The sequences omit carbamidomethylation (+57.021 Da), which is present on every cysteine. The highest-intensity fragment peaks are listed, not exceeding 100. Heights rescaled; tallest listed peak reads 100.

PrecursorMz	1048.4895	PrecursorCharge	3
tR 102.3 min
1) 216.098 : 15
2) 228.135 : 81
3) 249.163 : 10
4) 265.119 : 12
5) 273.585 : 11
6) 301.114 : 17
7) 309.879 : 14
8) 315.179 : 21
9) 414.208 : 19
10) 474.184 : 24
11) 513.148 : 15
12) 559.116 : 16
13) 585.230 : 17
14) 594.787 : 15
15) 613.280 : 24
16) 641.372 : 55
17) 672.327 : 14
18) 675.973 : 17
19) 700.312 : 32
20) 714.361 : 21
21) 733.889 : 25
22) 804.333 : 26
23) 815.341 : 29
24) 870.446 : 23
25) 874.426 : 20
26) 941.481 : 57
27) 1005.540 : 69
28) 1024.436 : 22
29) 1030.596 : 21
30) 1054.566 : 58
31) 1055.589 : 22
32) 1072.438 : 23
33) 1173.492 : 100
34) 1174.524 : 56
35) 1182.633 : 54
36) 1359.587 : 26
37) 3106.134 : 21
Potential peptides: {"VQWKVDNALQSGNSQESVTEQDSKDSTY": "probable"}
Mass error: +4.4 ppm
Explained intensity: 61%
Measured neutral mass: 3142.447 Da
Labelled peaks:
ion	m/z
QS internal	216.098
b2+	228.135
y2-H2O+	265.119
DNA internal	301.114
WK internal	315.179
b3+	414.208
TEQD internal	474.184
y5+	613.280
b5+	641.372
y6+	700.312
y7+	815.341
b7+	870.446
b8+	941.481
b9+	1054.566
y9+	1072.438
y10+	1173.492
b10+	1182.633
y12+	1359.587

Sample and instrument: The sample analysed here came from Homo sapiens. Sample conditions: material: colon mucosa biopsy; clinical group: rheumatoid arthritis, gastrointestinal healthy; method: label-free LC-MS/MS, Q Exactive Plus, positive DDA. For these spectra the fragmentation method was HCD.